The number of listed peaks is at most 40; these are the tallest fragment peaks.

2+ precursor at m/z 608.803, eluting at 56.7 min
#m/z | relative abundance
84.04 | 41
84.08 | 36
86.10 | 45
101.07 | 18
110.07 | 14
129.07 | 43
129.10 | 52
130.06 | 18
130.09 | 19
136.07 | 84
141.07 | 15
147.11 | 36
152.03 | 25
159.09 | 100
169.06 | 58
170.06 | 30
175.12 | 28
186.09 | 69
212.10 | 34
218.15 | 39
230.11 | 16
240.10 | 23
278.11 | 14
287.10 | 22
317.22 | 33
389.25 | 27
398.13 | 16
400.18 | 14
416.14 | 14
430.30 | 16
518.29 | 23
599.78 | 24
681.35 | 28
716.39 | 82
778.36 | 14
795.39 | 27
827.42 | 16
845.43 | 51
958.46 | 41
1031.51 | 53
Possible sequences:
1. GQWEGNDIVAK (0.99)
Mods: none | Molecular formula: C53H81N15O18 | Share of listed intensity explained: 60% | Cleavages seen: 7 of 10 | Protein match: ILK (MEDL_63016, A0A8S3V1Y2) | Protein positions: 209-219 | Taxon: Mytilus edulis | Order not fixed by the main ion series: G1-Q2, G5-D7
Ions assigned: immonium E-H2O (84.04); immonium K-NH3 (84.08); immonium L/I (86.10); immonium Q (101.07); y1-H2O+ (129.10); y1-NH3+ (130.09); y1+ (147.11); immonium W (159.09); b2-NH3+ (169.06); b2+ (186.09); y2+ (218.15); GND internal (287.10); y3+ (317.22); GNDI internal (400.18); EGND internal (416.14); y4+ (430.30); y7+ (716.39); y8-H2O+ (827.42); y8+ (845.43); y9+ (1031.51)
Likely co-fragmented peptide: QEYNYETLR, charge 2, m/z 608.28; its peaks: y1+ (175.12); y3+ (389.25); y4+ (518.29); y5+ (681.35); y6+ (795.39); y7+ (958.46)

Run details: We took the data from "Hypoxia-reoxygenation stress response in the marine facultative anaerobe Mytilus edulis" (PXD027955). Biological source: Mytilus edulis. The proteins were cleaved with trypsin. Acquired on Q Exactive.